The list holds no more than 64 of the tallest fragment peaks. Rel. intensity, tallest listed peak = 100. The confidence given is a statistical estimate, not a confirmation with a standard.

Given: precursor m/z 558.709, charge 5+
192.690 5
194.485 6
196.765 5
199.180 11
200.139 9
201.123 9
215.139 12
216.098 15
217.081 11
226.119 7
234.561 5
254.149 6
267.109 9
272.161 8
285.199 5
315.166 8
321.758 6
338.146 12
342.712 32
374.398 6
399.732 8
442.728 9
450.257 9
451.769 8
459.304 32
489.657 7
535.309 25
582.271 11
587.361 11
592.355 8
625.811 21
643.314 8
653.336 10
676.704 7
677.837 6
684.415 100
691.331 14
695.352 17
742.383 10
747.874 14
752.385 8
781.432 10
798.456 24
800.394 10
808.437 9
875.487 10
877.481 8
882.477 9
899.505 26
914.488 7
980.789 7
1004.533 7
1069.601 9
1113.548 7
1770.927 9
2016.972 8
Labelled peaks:
459.304 y4
587.361 y5 +Q
684.415 y6 +P
342.712 y6^2
798.456 y7 +N
399.732 y7^2
899.505 y8 +T
450.257 y8^2
1069.601 y10 +GI
535.309 y10^2
800.394 b7
1113.548 b10 +LAE
625.811 b11^2 +H
691.331 b12^2 +M
747.874 b13^2 +L
781.432 y7-NH3
882.477 y8-NH3
200.139 int AK
215.139 int IT
216.098 int TN
226.119 int PQ
254.149 int GIT-H2O
267.109 int EH
272.161 int GIT
315.166 int AKD
338.146 int AEH
Peptide candidates:
* IAKDEGWLAEHMLILGITNPQGVKR, fairly confident
Mods: none; Backbone bonds with an ion: 11 of 24; Protein: phosphoenolpyruvate carboxykinase (GTP) (pck2, A0A8C4DW15); Taxon: Dicentrarchus labrax; Order not fixed by the main ion series: I1-W7, L8-E10, G16-I17, G22-R25

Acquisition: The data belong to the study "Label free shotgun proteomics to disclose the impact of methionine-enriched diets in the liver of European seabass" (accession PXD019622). This sample is of Dicentrarchus labrax origin. Conditions of this sample: material: liver; time: 85 days of feeding. The protease here was trypsin. The mass spectrometer used for acquisition was Q Exactive.